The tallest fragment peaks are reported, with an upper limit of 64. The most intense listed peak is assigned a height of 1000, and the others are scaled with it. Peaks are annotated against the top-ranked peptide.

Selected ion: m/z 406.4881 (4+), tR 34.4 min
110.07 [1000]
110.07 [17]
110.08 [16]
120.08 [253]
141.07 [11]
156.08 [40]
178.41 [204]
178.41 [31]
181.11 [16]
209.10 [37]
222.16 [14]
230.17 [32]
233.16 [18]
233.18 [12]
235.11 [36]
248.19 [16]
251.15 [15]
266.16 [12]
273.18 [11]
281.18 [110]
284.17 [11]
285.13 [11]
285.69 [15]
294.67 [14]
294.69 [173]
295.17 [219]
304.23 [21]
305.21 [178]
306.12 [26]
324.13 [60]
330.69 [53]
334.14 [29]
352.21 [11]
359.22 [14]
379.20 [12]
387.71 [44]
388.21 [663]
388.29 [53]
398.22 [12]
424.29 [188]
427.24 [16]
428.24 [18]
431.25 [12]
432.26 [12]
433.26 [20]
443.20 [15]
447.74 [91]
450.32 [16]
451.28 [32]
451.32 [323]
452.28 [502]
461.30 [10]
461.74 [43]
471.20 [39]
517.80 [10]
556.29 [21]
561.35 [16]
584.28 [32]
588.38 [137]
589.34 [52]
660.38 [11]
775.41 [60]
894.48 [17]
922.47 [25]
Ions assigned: H immonium (110.07) | F immonium (120.08) | internal HA-CO (181.11) | internal HA (209.10) | internal IH (251.15) | y2^2 (294.69) | b2^2 (295.17) | tag ion (305.21) | internal HAD (324.13) | b3^2 (330.69) | internal ADF (334.14) | b4-H2O^2 (379.20) | b4^2 (388.21) | internal FIH (398.22) | a1 (424.29) | y1 (451.32) | b1 (452.28) | b5^2 (461.74) | internal HADF (471.20) | y6^2 (517.80) | a2 (561.35) | y2 (588.38) | b2 (589.34) | b3 (660.38) | b4 (775.41) | a5 (894.48) | b5 (922.47)
Peptide call: (+304.21)-FHADFIHK(+304.21)
Probability correct: 0.99
Chemical formula: C65[13C]14H117N15[15N]4O17
Theoretical neutral mass: 1621.9226 Da
Precursor error: +0.4 ppm
Share of listed intensity explained: 79%
Backbone bonds with an ion: 7 of 7
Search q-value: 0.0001
From protein: Serine hydrolase BPHL (BPHL, Q86WA6)
Organism: Homo sapiens
Observed mass: 1621.923 Da

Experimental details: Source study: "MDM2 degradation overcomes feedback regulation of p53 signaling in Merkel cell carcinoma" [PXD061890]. The analysed material came from Homo sapiens. Proteolytic enzyme: trypsin. Acquisition details: instrument Orbitrap Fusion Lumos, fragmentation HCD.